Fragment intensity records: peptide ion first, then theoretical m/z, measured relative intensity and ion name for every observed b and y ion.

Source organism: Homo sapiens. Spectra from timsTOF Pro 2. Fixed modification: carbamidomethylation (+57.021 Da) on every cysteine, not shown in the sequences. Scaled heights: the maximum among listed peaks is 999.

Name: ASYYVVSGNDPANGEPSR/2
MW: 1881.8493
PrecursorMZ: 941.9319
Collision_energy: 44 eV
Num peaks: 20
322.140 545 b3
359.204 463 y3
485.203 409 b4
488.246 618 y4
545.268 554 y5
584.271 581 b5
659.311 618 y6
683.340 772 b6
770.372 400 b7
827.393 463 b8
827.401 972 y8
941.436 91 b9
942.428 999 y9
1056.463 926 b10
1056.470 654 y10
1113.492 490 y11
1200.524 863 y12
1299.592 418 y13
1398.661 890 y14
1524.660 409 b15

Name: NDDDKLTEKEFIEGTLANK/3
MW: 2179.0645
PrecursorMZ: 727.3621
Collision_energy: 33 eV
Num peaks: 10
603.346 577 y6
625.343 855 y11^2+
701.310 599 b6
724.849 788 b12^2+
732.389 677 y7
789.370 910 b13^2+
796.930 999 y14^2+
845.473 766 y8
1188.538 100 b10
1249.679 799 y11

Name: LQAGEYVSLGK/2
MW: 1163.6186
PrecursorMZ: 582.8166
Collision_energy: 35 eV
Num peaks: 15
204.134 183 y2
242.150 269 b2
313.187 354 b3
317.218 115 y3
370.208 179 b4
404.250 301 y4
499.251 516 b5
503.319 254 y5
666.382 376 y6
761.383 168 b7
795.425 340 y7
848.415 208 b8
852.446 999 y8
923.483 935 y9
1051.542 347 y10